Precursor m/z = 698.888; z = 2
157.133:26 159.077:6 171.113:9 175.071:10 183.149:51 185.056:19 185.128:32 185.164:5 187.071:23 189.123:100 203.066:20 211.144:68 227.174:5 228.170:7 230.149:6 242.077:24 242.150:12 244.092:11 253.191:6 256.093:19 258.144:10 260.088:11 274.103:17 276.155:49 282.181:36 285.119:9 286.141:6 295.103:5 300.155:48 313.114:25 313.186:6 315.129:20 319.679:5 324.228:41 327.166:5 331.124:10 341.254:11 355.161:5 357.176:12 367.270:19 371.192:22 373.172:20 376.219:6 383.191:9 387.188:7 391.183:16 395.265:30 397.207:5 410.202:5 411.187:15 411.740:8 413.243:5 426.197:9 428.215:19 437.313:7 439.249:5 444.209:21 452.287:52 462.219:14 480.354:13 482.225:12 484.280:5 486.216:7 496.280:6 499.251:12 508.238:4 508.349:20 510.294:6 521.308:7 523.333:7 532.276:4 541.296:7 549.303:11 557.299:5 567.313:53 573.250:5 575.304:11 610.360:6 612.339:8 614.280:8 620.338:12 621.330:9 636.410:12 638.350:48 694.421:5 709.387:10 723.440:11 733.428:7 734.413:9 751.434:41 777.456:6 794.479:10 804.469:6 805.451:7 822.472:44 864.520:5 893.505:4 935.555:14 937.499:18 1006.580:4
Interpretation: LAPLLQDALADSGL
Estimated confidence: 99%
Alternative assignments: none close
Elemental formula: C62H105N15O21; Explained intensity: 63%; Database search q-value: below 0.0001; Protein: N-formylglutamate amidohydrolase family protein (SPO3601, Q5LMG2); Position in protein: 232-245; Species: Ruegeria pomeroyi; Residues whose order the peaks leave open: L1-A2, G13-L14
Annotation: {"a2": 157.133, "y2-H2O": 171.113, "b2": 185.128, "y2": 189.123, "internal DSG-H2O": 242.077, "internal ADS-H2O": 256.093, "y3-H2O": 258.144, "internal DSG": 260.088, "internal ADS": 274.103, "y3": 276.155, "b3": 282.181, "internal DAL": 300.155, "internal QDA": 315.129, "internal PLL": 324.228, "internal ADSG": 331.124, "internal LQD": 357.176, "a4": 367.270, "internal DALA": 371.192, "y4-H2O": 373.172, "internal LADS": 387.188, "y4": 391.183, "b4": 395.265, "internal LQDA": 428.215, "y5-H2O": 444.209, "internal PLLQ": 452.287, "y5": 462.219, "a5": 480.354, "b5": 508.349, "internal PLLQD": 567.313, "y6": 575.304, "b6": 636.410, "internal PLLQDA": 638.350, "a7": 723.440, "b7-H2O": 733.428, "b7-NH3": 734.413, "b7": 751.434, "a8": 794.479, "b8-H2O": 804.469, "b8-NH3": 805.451, "b8": 822.472, "b9": 935.555}

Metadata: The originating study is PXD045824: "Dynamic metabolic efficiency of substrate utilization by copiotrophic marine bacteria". Organisms in this study: Alteromonas macleodii and Ruegeria pomeroyi DSS-3. Sample details: strain: DSS-3; material: cells; medium: acetate. Proteins were cut into peptides with trypsin. Spectrometer: Orbitrap Fusion.